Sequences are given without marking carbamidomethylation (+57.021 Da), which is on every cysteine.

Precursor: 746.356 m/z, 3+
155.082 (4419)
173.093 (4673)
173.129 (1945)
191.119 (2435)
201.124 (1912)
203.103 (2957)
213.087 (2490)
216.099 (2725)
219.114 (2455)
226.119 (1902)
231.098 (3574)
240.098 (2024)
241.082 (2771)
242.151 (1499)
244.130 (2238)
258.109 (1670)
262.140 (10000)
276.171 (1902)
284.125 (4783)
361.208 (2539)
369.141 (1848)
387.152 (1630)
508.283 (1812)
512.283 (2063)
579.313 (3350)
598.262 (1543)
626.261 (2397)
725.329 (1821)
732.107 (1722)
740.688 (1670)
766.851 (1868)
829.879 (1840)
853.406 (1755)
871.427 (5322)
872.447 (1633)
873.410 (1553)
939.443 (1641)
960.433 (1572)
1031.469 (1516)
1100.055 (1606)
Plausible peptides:
1. ATEEQLKTVMENFVAFVDK plus a potassium ion in place of a proton (+37.956 Da), site not determined | about even
Precursor neutral mass: 2236.046 Da
Peak annotations:
mz,ion
262.14,y2
284.13,b3-H2O
173.09,b2
155.08,b2-H2O
579.31,y5
361.21,y3
244.13,y2-H2O
369.14,internal EEQ-H2O
829.88,b14²⁺
508.28,y4
740.69,parent-NH3³⁺
387.15,internal EEQ

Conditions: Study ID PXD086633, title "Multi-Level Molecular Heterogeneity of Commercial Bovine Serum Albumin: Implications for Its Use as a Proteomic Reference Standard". Organism: Bos taurus. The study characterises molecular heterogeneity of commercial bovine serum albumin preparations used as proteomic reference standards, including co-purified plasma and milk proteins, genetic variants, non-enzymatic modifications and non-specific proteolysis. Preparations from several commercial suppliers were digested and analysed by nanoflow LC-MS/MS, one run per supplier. Recorded for this sample: material: commercial serum albumin preparation; commercial source: VWR; extract: reduced, carbamidomethylated, trypsin digest. enzyme=trypsin. MS/MS on Q Exactive, fragmentation by HCD.